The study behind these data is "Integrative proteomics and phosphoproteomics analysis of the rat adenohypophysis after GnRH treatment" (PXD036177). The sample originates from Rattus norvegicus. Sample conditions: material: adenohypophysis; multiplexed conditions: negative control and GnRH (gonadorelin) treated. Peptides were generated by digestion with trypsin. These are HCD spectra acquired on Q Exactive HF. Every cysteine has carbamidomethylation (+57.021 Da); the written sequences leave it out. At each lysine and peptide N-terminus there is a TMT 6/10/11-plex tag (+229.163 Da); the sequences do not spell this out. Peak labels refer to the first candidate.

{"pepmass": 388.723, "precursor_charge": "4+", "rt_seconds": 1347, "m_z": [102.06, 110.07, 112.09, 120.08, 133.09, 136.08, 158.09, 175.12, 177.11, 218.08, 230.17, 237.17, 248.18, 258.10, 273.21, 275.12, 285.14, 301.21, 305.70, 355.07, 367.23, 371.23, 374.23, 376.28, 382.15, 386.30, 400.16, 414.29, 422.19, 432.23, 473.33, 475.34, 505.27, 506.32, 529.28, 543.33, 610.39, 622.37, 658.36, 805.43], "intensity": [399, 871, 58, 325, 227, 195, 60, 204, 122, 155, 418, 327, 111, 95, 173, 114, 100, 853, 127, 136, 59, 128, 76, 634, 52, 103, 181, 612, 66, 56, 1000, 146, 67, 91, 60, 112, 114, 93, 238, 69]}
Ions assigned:
m/z 376.28: y1 +K
m/z 473.33: y2 +P
m/z 237.17: y2++
m/z 610.39: y3 +H
m/z 305.70: y3++
m/z 374.23: y4++ +H
m/z 505.27: y6++ +DF
m/z 301.21: b1 +A
m/z 414.29: b2 +L
m/z 543.33: b3 +E
m/z 658.36: b4 +D
m/z 805.43: b5 +F
m/z 273.21: a1
m/z 386.30: a2
m/z 275.12: internal-HH
m/z 285.14: internal-FH
m/z 400.16: internal-DFH
m/z 422.19: internal-FHH
m/z 102.06: E immonium
m/z 110.07: H immonium
m/z 120.08: F immonium
m/z 230.17: whole tag
Possible sequences:
- ALEDFHHPK, probability 99%
Modified residues: only the fixed ones
Molecular formula: C66[13C]8H112N16[15N]2O18
Matched intensity: 77%
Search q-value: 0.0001
Neutral mass: 1550.863 Da
Order taken from the database: none